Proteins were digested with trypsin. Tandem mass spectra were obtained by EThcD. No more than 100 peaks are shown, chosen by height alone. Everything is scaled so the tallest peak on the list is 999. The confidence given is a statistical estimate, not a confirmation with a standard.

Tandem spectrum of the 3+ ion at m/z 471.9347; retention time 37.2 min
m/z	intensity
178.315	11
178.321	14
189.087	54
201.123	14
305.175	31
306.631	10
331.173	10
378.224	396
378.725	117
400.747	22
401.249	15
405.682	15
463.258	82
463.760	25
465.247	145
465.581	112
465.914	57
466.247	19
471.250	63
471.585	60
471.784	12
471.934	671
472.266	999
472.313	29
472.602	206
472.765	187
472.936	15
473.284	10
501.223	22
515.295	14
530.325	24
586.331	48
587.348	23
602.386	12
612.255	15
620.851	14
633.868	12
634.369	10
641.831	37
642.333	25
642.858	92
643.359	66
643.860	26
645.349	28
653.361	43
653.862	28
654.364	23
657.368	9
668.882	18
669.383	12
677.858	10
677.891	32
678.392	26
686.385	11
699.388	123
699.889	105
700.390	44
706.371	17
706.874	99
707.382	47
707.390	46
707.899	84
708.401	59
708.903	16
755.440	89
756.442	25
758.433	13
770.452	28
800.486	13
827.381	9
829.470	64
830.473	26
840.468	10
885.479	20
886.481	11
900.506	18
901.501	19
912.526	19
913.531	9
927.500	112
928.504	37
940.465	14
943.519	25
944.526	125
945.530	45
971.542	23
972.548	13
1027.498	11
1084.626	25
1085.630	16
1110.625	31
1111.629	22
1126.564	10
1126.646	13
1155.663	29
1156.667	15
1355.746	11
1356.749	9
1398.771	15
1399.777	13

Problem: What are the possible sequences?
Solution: MRKPDLAAAIAEK
Match probability: 0.99

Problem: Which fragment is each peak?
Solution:
* 472.266 = precursor+++ isotope
* 471.934 = precursor+++
* 472.602 = precursor+++ 2nd isotope
* 642.858 = c12++
* 643.359 = c12++ isotope
* 829.470 = c7
* 586.331 = z6
* 305.175 = c2
* 1110.625 = z11
* 1155.663 = c11
* 770.452 = z8
* 645.349 = c5
* 643.860 = c12++ 2nd isotope
* 830.473 = c7 isotope
* 1084.626 = c10
* 530.325 = c4
* 971.542 = c9
* 1111.629 = z11+H
* 885.479 = z9
* 901.501 = y9
* 900.506 = c8
* 1085.630 = c10 isotope
* 1156.667 = c11 isotope
* 472.936 = precursor+++ 3rd isotope
* 515.295 = z5
* 972.548 = c9 isotope
* 758.433 = c6
* 1126.646 = y11
* 633.868 = z12++
* 886.481 = z9 isotope
* 634.369 = z12++ isotope
* 331.173 = z3
* 657.368 = z7

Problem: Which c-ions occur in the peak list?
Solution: c2, c4, c5, c6, c7, c8, c9, c10, c11 and c12.

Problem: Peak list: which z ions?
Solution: z3, z5, z6, z7, z8, z9, z11 and z12.

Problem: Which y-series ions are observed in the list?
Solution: y9 and y11.

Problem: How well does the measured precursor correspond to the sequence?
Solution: Taking 471.9343 as the calculated m/z, the error equals +0.9 ppm.